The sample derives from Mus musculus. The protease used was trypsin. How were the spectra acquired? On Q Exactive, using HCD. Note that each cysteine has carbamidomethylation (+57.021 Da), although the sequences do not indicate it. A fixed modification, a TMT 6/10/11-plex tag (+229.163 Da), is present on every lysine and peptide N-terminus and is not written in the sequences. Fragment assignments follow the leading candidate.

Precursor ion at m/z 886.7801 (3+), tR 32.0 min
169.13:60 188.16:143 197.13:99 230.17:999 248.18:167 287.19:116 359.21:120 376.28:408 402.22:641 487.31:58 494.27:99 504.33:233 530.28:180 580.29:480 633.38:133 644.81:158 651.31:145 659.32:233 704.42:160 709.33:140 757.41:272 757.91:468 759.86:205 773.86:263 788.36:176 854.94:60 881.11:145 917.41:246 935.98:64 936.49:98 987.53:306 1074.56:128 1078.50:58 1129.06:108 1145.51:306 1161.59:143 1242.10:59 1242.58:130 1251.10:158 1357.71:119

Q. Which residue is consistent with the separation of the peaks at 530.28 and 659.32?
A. Observed difference: 129.04. Matching residue: glutamate (E). Residue mass: 129.04.

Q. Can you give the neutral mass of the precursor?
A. (m/z − 1.00728) × 3 = 2657.318 Da.

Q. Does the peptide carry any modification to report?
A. No modification to report.

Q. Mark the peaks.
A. 376.28: y1, 504.33: y2, 633.38: y3, 704.42: y4, 987.53: y7, 494.27: y7++, 1074.56: y8, 1161.59: y9, 1357.71: y11, 757.41: y12++, 935.98: y15++, 1129.06: y18++, 287.19: b1, 402.22: b2, 530.28: b3, 659.32: b4, 788.36: b5, 917.41: b6, 1145.51: b8, 651.31: b9++, 487.31: y2-NH3, 881.11: parent-NH3+++, 169.13: internal-PV-CO, 197.13: internal-PV, 230.17: tag ion, 757.91: y12++ iso1, 936.49: y15++ iso1

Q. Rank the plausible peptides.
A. GDQEEELDRPVSSPGEAEQK (confidence 0.99)

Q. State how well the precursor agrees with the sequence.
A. Error in ppm: -0.1 (calculated m/z 886.7801).